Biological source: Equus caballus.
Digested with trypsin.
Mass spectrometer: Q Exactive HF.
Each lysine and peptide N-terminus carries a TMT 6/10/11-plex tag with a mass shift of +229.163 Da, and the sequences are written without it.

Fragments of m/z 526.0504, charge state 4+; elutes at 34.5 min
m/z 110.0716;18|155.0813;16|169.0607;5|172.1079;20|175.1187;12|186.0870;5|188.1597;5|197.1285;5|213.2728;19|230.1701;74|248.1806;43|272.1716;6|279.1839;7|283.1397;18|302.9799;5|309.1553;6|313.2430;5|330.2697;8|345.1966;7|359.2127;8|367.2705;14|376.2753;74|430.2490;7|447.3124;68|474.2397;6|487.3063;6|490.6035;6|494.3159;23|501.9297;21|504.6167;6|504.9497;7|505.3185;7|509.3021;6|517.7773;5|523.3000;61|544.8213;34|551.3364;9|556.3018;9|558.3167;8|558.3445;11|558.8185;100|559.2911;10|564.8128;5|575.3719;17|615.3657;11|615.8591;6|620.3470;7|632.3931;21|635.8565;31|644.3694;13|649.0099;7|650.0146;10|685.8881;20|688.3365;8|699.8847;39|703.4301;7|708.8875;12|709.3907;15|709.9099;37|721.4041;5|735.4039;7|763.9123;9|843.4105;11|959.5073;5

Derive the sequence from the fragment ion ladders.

Precursor m/z = 526.0504, charge = 4+, neutral mass = 2100.172 Da.

Starting from water plus a proton (19.018), the y series reads from the C-terminus:
y1 376.2753: +357.2575 = K(+229.16)
y2 447.3124: +71.0371 = A
y3 575.3719: +128.0595 = Q
y4 632.3931: +57.0212 = G
y5 703.4301: +71.0370 = A
The gap from the last y ion to the whole peptide (MH+) is 1397.75, which corresponds to a gap of unknown composition

In the b series, reading runs from the N-terminus and begins at a proton (1.007):
b1 359.2127: +358.2054 = E with the terminal +229.16
b2 430.2490: +71.0363 = A
b3 559.2911: +129.0421 = E
b4 688.3365: +129.0454 = E

From b 688.3365, y 703.4301 and the neutral mass: 710.42 = a gap of unknown composition

These steps get as far as EAEE[710.42]AGQAK, leaving the gaps open.

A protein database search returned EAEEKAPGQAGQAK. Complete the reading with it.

K[TMT6plex]APGQ accounts for the 710.42 gap (calc. 710.428).
Its calculated mass is 2100.178 Da, and the precursor gives 2100.172.

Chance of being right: 99%
Ion assignments:
y1+: 376.2753
y2+: 447.3124
y3+: 575.3719
y4+: 632.3931
y5+: 703.4301
b1+: 359.2127
b2+: 430.2490
b3+: 559.2911
b4+: 688.3365
b5++: 523.3000
b6++: 558.8185
b8++: 635.8565
b9++: 699.8847
b10++: 735.4039
b11++: 763.9123
y3-NH3+: 558.3445
y4-NH3+: 615.3657
internal-PG: 155.0813
internal-GQ: 186.0870
internal-PGQ: 283.1397
internal-EK: 487.3063
cleaved tag: 230.1701